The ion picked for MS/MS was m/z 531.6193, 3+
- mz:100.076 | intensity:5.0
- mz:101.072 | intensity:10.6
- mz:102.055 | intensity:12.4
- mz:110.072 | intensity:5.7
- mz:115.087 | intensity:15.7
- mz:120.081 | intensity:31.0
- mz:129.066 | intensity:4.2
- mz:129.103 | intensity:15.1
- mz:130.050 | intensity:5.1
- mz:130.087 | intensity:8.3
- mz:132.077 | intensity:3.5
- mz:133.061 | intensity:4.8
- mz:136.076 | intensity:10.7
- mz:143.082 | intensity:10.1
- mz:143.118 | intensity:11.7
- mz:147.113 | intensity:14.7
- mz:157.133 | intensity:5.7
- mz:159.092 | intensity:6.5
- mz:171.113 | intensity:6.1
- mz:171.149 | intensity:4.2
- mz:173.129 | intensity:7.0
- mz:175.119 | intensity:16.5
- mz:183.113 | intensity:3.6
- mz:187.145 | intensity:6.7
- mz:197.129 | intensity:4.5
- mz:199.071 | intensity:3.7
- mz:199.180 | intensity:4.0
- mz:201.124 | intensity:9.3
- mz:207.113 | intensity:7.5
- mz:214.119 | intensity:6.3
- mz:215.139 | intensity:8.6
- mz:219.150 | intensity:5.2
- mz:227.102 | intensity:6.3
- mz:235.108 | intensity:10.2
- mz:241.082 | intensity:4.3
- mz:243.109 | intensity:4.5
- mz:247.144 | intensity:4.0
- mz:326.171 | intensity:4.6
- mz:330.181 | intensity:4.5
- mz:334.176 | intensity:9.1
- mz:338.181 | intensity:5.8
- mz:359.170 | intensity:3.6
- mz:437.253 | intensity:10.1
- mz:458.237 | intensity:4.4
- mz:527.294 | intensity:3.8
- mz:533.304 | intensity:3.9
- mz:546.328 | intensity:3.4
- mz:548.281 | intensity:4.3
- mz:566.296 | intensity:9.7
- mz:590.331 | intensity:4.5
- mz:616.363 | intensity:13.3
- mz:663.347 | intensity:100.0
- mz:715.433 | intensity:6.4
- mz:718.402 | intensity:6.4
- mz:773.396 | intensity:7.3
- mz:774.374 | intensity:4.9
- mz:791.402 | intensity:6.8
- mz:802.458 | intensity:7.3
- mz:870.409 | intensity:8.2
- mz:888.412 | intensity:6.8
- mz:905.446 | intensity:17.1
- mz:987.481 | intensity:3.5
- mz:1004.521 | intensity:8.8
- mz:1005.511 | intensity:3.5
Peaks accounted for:
- 175.119: y1
- 338.181: y2
- 437.253: y3
- 566.296: y4
- 663.347: y5
- 791.402: y6
- 905.446: y7
- 1004.521: y8
- 143.082: b2
- 802.458: b8
- 548.281: y4-H2O
- 773.396: y6-H2O
- 774.374: y6-NH3
- 888.412: y7-NH3
- 987.481: y8-NH3
- 115.087: a2
- 173.129: LS-CO internal
- 183.113: LS-H2O internal
- 201.124: LS internal
- 207.113: SF-CO internal
- 214.119: VN internal
- 219.150: FV-CO internal
- 227.102: PE internal
- 235.108: SF internal
- 243.109: NQ internal
- 247.144: FV internal
- 326.171: PEV internal
- 334.176: SFV internal
- 101.072: imm(Q)
- 102.055: imm(E)
- 120.081: imm(F)
- 136.076: imm(Y)
Matches:
1. AALSFVVNQPEVYR	99%
Modified residues: none
Calculated monoisotopic mass: 1591.8358 Da
Intensity explained: 66%
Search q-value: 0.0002
Species: Trypanosoma brucei
Precursor neutral mass: 1591.836 Da

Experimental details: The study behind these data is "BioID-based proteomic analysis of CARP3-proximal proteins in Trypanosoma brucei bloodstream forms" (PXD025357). Sample: Trypanosoma brucei. Protease used: trypsin. The measurements were made on Q Exactive. Charge deconvolution was applied to those fragments whose charge was readable.